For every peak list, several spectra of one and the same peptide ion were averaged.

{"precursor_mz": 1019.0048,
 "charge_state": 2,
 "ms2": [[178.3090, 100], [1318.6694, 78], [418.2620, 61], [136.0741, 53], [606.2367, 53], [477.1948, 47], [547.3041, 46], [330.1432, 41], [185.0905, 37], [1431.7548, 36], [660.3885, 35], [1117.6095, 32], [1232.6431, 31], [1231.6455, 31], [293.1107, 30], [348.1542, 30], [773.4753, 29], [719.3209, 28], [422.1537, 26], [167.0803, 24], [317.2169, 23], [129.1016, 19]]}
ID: PSYEELSNSQELLETGIK (confident, 99%)
Chemical formula: C88H141N21O34; Calculated mass: 2035.9950 Da; Matched intensity: 89%; Source protein: ATP synthase subunit beta (atpD, P0ABB4); Protein's organism: Escherichia coli
Peak annotations: y1-H2O = 129.1016, immonium Y = 136.0741, b2-H2O = 167.0803, b2 = 185.0905, int(YE) = 293.1107, y3 = 317.2169, b3-H2O = 330.1432, b3 = 348.1542, y4 = 418.2620, int(YEE) = 422.1537, b4 = 477.1948, y5 = 547.3041, b5 = 606.2367, y6 = 660.3885, b6 = 719.3209, y7 = 773.4753, y10 = 1117.6095, y11 = 1231.6455, y11 isotope = 1232.6431, y12 = 1318.6694, y13 = 1431.7548

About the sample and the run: Sample: Escherichia coli. Fragmented using HCD.